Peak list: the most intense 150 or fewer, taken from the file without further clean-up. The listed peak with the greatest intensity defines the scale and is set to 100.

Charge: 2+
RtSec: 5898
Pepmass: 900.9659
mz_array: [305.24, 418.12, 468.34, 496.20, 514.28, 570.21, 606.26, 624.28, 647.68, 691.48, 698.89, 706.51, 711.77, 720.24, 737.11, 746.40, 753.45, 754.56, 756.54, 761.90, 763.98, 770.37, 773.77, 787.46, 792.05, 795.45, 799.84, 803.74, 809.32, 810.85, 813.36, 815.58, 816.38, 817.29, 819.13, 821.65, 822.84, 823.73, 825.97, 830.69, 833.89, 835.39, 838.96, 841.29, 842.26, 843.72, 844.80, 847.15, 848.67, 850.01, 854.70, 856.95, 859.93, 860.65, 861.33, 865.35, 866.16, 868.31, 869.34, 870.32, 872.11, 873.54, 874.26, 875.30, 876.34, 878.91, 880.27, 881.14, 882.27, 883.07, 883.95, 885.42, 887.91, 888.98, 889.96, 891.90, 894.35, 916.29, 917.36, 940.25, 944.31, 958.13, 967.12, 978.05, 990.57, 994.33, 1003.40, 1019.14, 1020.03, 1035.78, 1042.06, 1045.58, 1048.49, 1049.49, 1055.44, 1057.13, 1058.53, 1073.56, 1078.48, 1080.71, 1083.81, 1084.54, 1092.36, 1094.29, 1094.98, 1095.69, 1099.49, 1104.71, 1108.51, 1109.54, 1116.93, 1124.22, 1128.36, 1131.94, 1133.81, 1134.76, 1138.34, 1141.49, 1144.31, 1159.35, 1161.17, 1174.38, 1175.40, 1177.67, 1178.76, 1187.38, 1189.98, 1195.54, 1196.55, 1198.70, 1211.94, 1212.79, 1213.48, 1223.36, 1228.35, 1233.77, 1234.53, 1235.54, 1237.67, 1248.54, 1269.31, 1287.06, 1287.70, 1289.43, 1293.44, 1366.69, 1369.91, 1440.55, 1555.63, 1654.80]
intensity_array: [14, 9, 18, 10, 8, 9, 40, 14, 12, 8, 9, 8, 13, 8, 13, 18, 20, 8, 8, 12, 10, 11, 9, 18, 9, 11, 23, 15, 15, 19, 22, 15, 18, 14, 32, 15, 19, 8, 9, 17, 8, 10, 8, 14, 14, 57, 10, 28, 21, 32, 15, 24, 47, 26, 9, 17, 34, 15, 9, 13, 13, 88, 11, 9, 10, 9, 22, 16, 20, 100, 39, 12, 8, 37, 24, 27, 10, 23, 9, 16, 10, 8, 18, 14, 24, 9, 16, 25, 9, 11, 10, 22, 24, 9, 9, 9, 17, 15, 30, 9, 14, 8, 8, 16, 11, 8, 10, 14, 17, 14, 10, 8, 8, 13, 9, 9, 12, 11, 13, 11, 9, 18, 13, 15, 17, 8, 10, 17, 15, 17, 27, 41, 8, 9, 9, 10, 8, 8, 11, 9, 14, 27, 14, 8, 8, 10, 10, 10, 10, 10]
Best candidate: SLVTIIEEYFSTGDVK
Reliability: 90%
Other contenders: none in contention
Mods: none
Formula: C82H129N17O28
Calculated monoisotopic mass: 1799.9193 Da
Precursor mass error: -1.1 ppm
Intensity explained: 14%
Backbone bonds with an ion: 10 of 15
Residues whose order the peaks leave open: S1-I5, S11-T12
Matched peaks:
418.12	y4
496.20	b5-H2O
514.28	b5
606.26	y6
753.45	y7
754.56	y7 13C
756.54	b7
885.42	b8
891.90	p-H2O^2
916.29	y8
917.36	y8 13C
1045.58	y9
1048.49	b9
1049.49	b9 13C
1174.38	y10
1175.40	y10 13C
1195.54	b10
1196.55	b10 13C
1287.70	y11
1440.55	b13
1555.63	b14
1654.80	b15

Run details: The peptides come from proteins digested with trypsin. Which fragmentation method? CID. Expect fragment mass errors of up to 0.5 m/z.